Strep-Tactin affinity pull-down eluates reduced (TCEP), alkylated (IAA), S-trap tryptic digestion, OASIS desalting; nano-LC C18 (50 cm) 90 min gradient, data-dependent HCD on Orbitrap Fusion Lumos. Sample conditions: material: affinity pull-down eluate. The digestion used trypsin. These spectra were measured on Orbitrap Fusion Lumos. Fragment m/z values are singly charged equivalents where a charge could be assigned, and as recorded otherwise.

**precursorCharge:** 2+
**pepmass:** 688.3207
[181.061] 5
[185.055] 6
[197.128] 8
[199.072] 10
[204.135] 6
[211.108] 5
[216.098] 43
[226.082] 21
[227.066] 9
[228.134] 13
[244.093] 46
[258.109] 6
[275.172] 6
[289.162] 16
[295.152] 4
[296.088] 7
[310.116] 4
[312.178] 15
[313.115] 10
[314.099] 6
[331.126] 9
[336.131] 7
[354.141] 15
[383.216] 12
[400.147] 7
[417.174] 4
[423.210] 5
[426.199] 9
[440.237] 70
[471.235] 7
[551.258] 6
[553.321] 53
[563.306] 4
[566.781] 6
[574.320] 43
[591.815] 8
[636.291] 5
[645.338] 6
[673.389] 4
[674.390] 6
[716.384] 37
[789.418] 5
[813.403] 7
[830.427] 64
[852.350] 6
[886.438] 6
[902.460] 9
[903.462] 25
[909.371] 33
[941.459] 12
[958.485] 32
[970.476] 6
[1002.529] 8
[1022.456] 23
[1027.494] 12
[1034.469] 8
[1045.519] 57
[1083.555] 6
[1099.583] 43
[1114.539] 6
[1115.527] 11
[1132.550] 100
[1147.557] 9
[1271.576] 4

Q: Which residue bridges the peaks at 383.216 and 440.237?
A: Delta = 57.021; match: glycine (G) (residue mass 57.021).

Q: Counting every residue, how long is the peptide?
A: Number of residues: 12.

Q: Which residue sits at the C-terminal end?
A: It is arginine (R).

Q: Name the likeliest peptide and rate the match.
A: NESSQNYIGAHR
Probability correct: 99%

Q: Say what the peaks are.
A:
  312.178 y2
  383.216 y3
  440.237 y4
  553.321 y5
  716.384 y6
  830.427 y7
  958.485 y8
  1045.519 y9
  1132.550 y10
  566.781 y10^2+
  244.093 b2
  331.126 b3
  295.152 y2-NH3
  423.210 y4-NH3
  813.403 y7-NH3
  941.459 y8-NH3
  471.235 y8-NH3^2+
  1114.539 y10-H2O
  1115.527 y10-NH3
  226.082 b2-H2O
  227.066 b2-NH3
  313.115 b3-H2O
  314.099 b3-NH3
  400.147 b4-H2O
  216.098 a2
  417.174 SSQN internal

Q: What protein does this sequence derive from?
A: ARF guanine-nucleotide exchange factor 2 (GEA2, P39993), residues 132 to 143.